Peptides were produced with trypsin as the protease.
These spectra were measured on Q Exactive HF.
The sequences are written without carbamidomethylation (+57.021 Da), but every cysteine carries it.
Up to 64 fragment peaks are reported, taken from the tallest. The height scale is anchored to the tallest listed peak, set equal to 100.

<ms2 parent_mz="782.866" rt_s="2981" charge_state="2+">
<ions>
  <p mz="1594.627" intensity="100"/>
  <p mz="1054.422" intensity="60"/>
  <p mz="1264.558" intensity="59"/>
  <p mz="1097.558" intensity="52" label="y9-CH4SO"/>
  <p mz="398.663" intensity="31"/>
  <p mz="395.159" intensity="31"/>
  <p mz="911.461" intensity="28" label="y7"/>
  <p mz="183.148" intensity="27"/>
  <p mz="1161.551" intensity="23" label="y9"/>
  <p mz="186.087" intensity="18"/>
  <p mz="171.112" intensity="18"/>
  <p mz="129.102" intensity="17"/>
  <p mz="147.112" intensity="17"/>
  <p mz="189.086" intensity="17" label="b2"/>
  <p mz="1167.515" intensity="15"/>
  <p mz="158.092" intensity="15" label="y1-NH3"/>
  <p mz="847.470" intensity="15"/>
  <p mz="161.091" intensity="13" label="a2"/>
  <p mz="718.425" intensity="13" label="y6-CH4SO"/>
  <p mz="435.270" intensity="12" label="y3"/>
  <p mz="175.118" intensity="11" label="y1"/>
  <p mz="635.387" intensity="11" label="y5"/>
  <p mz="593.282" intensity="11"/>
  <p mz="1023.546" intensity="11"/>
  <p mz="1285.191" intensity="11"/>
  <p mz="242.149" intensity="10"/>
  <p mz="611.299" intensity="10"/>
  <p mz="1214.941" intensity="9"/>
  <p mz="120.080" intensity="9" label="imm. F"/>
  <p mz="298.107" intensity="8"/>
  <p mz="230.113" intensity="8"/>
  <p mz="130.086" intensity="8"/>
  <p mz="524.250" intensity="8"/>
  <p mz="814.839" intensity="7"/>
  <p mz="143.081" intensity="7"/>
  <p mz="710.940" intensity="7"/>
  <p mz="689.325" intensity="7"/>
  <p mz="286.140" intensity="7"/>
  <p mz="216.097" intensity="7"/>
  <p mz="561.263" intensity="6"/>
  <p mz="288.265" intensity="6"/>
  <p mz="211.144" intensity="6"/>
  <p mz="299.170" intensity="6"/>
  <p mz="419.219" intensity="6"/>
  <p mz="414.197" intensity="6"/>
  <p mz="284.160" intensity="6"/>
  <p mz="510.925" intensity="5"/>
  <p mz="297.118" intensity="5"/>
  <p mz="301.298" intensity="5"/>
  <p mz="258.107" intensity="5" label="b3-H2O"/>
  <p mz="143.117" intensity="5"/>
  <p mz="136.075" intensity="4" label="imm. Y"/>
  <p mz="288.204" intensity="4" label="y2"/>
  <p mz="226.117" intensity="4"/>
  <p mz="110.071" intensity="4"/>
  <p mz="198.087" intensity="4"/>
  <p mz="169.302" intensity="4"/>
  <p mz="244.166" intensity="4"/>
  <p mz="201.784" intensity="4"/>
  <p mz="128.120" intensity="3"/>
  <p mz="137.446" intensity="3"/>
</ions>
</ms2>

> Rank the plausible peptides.
  TSSQSYEM[+15.9949]SIFIR [confident, 99%]

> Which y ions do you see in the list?
y1, y2, y3, y5, y7 and y9.

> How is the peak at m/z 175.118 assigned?
Identity of m/z 175.118: y1 - the last residue (R), charge 1+.

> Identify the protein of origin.
Putative phosphatidylinositol-binding clathrin assembly protein (A0A3Q0KRJ1), residues 129 to 141.